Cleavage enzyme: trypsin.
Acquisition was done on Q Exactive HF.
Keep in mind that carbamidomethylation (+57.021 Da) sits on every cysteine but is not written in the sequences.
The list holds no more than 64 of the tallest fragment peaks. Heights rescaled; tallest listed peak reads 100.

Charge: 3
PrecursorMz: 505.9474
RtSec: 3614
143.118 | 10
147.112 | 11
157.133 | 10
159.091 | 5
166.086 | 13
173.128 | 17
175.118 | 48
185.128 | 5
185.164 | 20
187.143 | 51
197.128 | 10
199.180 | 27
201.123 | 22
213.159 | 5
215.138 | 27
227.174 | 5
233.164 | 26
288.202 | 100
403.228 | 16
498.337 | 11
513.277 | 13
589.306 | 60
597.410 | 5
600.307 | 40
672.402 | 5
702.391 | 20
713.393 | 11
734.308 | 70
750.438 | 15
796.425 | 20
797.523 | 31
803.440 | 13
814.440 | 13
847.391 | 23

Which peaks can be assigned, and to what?
175.12  y1 +R
288.20  y2 +L
403.23  y3 +D
589.31  y4 +W
702.39  y5 +I
803.44  y6 +T
513.28  b4
600.31  b5 +S
713.39  b6 +L
814.44  b7 +T
796.43  b7-H2O
173.13  SL-CO internal
187.14  LT-CO internal
197.13  LT-H2O internal
201.12  SL internal
215.14  LT internal
159.09  immonium W

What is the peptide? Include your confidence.
RLQDSLTIWDLR (prob. 0.99)

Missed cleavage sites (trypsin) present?
Yes: after R1 (1 in all).